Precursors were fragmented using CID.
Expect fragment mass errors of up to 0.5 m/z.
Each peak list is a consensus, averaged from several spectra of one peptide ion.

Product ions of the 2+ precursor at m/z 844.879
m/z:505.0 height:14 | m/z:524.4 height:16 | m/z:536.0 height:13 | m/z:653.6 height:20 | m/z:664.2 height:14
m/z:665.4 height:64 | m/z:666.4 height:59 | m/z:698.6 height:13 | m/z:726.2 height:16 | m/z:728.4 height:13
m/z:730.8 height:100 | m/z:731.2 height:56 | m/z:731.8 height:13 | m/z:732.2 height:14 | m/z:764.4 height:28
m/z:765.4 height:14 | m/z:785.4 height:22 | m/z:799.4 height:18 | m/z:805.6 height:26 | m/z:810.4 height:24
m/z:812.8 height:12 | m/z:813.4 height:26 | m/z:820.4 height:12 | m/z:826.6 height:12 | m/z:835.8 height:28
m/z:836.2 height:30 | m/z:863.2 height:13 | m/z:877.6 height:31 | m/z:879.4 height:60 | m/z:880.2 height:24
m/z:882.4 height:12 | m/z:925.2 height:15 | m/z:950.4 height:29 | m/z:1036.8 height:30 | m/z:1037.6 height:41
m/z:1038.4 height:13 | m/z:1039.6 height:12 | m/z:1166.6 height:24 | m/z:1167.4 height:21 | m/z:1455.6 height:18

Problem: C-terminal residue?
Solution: The residue is lysine (K).

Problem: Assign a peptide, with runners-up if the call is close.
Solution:
  VEFM(ox)ESADVC(cam)SLASK - 0.99

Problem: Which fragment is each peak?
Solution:
665.4,y6+
730.8,y13++
764.4,y7+
765.4,y7+ 13C
810.4,b7+
836.2,precursor-H2O++
879.4,y8+
925.2,b8+
950.4,y9+
1037.6,y10+
1038.4,y10+ 13C
1166.6,y11+
1167.4,y11+ 13C
1455.6,b13+

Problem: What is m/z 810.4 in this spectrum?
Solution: The identity of the m/z 810.4 peak is b7+: the first 7 residues (VEFMESA), charge 1+.

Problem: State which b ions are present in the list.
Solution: b7, b8 and b13.

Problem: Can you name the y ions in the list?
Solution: y6, y7, y8, y9, y10, y11 and y13.